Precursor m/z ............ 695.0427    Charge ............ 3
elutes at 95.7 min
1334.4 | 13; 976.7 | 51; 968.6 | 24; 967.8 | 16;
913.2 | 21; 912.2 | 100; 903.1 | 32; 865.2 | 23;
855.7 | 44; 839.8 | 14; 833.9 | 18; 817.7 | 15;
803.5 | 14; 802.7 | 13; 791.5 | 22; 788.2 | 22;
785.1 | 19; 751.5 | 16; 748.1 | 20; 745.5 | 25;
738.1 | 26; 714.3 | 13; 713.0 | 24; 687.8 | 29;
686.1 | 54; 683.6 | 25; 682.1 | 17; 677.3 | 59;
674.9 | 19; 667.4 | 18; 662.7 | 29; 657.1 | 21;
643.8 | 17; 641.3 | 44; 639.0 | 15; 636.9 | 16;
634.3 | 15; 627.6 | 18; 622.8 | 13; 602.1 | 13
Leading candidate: MELSQLTVHEIN[Deamidated]GLIEKK (moderate)
Ion assignments:
ion	m/z
b11++ or y11++	641.3
y13++	748.1
b7+	803.5
y15++	855.7
y16-H2O++	903.1
y16++	912.2
y17++	976.7

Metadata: The sample was prepared from Eubacterium maltosivorans. Eubacterium maltosivorans, a human intestinal acetogen, was grown on lactate plus acetate, on H2/CO2, or on glucose to find proteins involved in lactate use and in the Wood-Ljungdahl pathway. Cell proteomes from each growth condition (three biological replicates each) were compared. Digest: trypsin. Measured on LTQ Orbitrap (CID). Fragment masses are of low resolution, good to about 0.5 m/z.